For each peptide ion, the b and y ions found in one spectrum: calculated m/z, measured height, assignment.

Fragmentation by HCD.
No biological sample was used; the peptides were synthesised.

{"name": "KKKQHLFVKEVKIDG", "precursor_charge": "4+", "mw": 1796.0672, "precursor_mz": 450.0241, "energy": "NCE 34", "data": {"129.102": [100, "b2^2"], "191.066": [11, "y2"], "257.197": [3, "b2"], "304.150": [2, "y3"], "325.708": [2, "b5^2"], "382.250": [5, "b6^2"], "394.729": [3, "y7^2"], "432.245": [13, "y4"], "455.785": [9, "b7^2"], "455.950": [1, "b11^3"], "498.649": [2, "b12^3"], "505.319": [10, "b8^2"], "514.300": [3, "y13^3"], "517.798": [3, "y9^2"], "531.314": [10, "y5"], "556.998": [5, "y14^3"], "569.366": [2, "b9^2"], "574.340": [1, "y10^2"], "633.888": [2, "b10^2"], "642.869": [2, "y11^2"], "650.410": [2, "b5"], "660.356": [7, "y6"], "683.422": [4, "b11^2"], "747.469": [2, "b12^2"], "788.451": [4, "y7"], "1009.631": [2, "b8"]}}

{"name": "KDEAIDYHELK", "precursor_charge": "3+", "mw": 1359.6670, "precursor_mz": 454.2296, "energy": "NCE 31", "data": {"147.113": [70, "y1"], "244.129": [16, "b2"], "260.197": [35, "y2"], "263.653": [23, "y4^2"], "345.184": [100, "y5^2"], "389.239": [23, "y3"], "444.209": [27, "b4"], "486.725": [26, "b8^2"], "494.759": [27, "y8^2"], "526.298": [52, "y4"], "551.246": [21, "b9^2"], "557.293": [17, "b5"], "616.793": [37, "y10^2"], "672.320": [40, "b6"], "689.362": [75, "y5"], "804.389": [66, "y6"], "835.383": [15, "b7"], "917.473": [19, "y7"], "988.510": [19, "y8"]}}

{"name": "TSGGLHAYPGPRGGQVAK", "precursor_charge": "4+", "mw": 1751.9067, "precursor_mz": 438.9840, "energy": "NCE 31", "data": {"147.113": [40, "y1"], "159.113": [1, "y3^2"], "189.087": [18, "b2"], "218.150": [22, "y2"], "277.140": [2, "b6^2"], "303.130": [1, "b4"], "317.218": [2, "y3"], "322.854": [3, "y10^3"], "435.251": [5, "y9^2"], "446.574": [56, "y13^3"], "483.778": [59, "y10^2"], "484.269": [31, "y14^3"], "503.276": [12, "y15^3"], "522.283": [69, "y16^3"], "551.294": [100, "y17^3"], "553.273": [3, "b6"], "559.320": [4, "y6"], "565.309": [27, "y11^2"], "600.828": [56, "y12^2"], "624.310": [3, "b7"], "654.826": [3, "b14^2"], "669.357": [39, "y13^2"], "718.855": [13, "b15^2"], "768.389": [2, "b16^2"], "812.474": [1, "y8"], "869.495": [2, "y9"], "966.548": [12, "y10"], "1129.611": [4, "y11"], "1200.648": [1, "y12"]}}

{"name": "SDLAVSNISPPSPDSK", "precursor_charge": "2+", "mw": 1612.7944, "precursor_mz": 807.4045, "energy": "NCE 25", "data": {"147.113": [1, "y1"], "203.066": [2, "b2"], "234.145": [4, "y2"], "316.150": [25, "b3"], "387.187": [41, "b4"], "446.225": [22, "y4"], "486.256": [23, "b5"], "533.257": [3, "y5"], "573.288": [6, "b6"], "614.314": [2, "y12^2"], "630.309": [8, "y6"], "649.833": [2, "y13^2"], "687.331": [6, "b7"], "727.362": [100, "y7"], "800.415": [23, "b8"], "814.394": [74, "y8"], "887.447": [15, "b9"], "927.478": [15, "y9"], "1041.521": [20, "y10"], "1128.553": [71, "y11"], "1168.584": [4, "b12"], "1227.622": [22, "y12"], "1298.659": [8, "y13"]}}

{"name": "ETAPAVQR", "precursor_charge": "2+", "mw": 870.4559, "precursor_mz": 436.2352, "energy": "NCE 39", "data": {"175.119": [29, "y1"], "231.098": [5, "b2"], "285.672": [43, "y5^2"], "303.178": [19, "y2"], "321.190": [1, "y6^2"], "402.246": [37, "y3"], "473.283": [80, "y4"], "570.336": [100, "y5"], "641.373": [25, "y6"], "742.421": [3, "y7"]}}